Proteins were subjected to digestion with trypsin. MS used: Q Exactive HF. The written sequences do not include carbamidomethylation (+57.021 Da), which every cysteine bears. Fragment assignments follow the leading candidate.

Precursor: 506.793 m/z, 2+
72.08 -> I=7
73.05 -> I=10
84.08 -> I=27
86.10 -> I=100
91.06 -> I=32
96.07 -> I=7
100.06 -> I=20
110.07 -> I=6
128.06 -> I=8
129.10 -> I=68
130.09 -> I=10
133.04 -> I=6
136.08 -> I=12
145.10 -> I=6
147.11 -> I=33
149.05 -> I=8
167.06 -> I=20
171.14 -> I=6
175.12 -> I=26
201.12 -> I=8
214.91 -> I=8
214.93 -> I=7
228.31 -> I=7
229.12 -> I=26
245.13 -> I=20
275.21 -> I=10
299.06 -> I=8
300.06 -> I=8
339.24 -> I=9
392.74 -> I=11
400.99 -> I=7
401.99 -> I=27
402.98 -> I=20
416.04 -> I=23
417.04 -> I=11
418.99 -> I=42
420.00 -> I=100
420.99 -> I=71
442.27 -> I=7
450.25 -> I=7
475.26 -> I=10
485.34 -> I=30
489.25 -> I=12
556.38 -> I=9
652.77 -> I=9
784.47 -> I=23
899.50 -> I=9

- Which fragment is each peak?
  147.11 (y1); 275.21 (y2); 485.34 (y4); 556.38 (y5); 784.47 (y7); 392.74 (y7²⁺); 450.25 (y8²⁺); 229.12 (b2); 129.10 (y1-H2O); 130.09 (y1-NH3); 201.12 (a2); 339.24 (int PLK); 84.08 (imm. K-NH3); 86.10 (imm. L/I)

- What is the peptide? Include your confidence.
  LDNNAPLKK, 0.99

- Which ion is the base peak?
  m/z: 86.10 | Ion: imm. L/I | Description: the immonium ion of leucine or isoleucine